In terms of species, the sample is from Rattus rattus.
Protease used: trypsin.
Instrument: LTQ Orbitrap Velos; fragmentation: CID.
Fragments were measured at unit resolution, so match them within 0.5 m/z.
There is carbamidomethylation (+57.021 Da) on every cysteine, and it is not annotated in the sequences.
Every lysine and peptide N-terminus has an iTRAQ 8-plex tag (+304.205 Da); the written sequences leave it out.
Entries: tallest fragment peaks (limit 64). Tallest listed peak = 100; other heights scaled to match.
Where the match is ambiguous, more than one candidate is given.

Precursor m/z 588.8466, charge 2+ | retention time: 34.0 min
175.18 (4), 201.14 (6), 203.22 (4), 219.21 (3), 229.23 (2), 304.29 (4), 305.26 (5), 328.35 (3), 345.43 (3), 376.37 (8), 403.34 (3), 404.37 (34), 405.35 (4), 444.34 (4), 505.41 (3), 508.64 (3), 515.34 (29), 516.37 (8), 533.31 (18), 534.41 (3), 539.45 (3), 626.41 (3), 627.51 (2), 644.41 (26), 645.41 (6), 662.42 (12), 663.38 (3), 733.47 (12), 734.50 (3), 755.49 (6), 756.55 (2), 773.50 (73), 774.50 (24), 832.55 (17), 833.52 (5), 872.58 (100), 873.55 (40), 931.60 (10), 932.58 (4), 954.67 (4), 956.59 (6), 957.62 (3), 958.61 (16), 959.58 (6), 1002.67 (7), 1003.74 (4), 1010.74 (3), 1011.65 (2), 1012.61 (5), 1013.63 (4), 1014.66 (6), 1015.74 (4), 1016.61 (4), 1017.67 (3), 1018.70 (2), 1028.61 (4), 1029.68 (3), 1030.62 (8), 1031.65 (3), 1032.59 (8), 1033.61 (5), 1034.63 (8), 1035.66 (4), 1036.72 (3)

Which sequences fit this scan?
VEEAVVAR, 99%

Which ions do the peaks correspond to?
175.18 → y_1
345.43 → y_3
444.34 → y_4
773.50 → y_7
404.37 → b_1
533.31 → b_2
662.42 → b_3
733.47 → b_4
832.55 → b_5
931.60 → b_6
1002.67 → b_7
229.23 → y_2-NH3
328.35 → y_3-NH3
626.41 → y_6-H2O
755.49 → y_7-H2O
376.37 → a_1
505.41 → a_2
515.34 → y_5 or b_2-H2O
644.41 → y_6 or b_3-H2O
405.35 → b_1 iso1
534.41 → b_2 iso1
663.38 → b_3 iso1
734.50 → b_4 iso1
756.55 → y_7-H2O iso1
774.50 → y_7 iso1
833.52 → b_5 iso1
932.58 → b_6 iso1
1003.74 → b_7 iso1

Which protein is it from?
Ribosome biogenesis regulatory protein homolog (Rrs1, A1A5P2, Rattus norvegicus), residues 84 to 91.

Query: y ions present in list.
y1, y3, y4 and y7.

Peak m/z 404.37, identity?
m/z 404.37 is assigned as b_1, that is, the first residue (V), charge 1+.

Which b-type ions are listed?
b1, b2, b3, b4, b5, b6 and b7.